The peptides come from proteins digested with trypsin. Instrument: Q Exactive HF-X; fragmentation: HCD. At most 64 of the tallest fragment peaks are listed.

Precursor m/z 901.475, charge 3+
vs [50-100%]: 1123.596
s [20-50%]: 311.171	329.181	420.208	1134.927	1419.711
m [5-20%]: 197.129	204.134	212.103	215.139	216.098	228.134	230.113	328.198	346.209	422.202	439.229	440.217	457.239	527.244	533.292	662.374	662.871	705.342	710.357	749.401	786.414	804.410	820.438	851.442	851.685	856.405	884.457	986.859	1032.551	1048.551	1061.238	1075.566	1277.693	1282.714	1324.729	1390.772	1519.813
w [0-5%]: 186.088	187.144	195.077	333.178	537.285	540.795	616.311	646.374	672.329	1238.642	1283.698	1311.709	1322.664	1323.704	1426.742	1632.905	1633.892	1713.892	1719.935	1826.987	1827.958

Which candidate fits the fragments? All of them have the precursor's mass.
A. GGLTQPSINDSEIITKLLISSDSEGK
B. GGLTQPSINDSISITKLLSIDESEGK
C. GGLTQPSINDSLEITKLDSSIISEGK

GGLTQPSINDSLEITKLDSSIISEGK, labeled C.

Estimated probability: 0.99
Fragment ions: 1123.596 -> y21²⁺, 329.181 -> b4, 311.171 -> b4-H2O, 420.208 -> y4, 228.134 -> b3, 230.113 -> int(TQ), 439.229 -> b5-H2O, 1277.693 -> y12, 1048.551 -> y10, 820.438 -> y8, 457.239 -> b5, 533.292 -> y5, 204.134 -> y2, 527.244 -> int(PSIND), 440.217 -> b5-NH3, 215.139 -> int(LT), 1519.813 -> y14, 1390.772 -> y13, 212.103 -> int(TQ-H2O), 197.129 -> int(LT-H2O), 1719.935 -> y16, 333.178 -> y3, 646.374 -> y6, 187.144 -> int(LT-CO), 1632.905 -> y15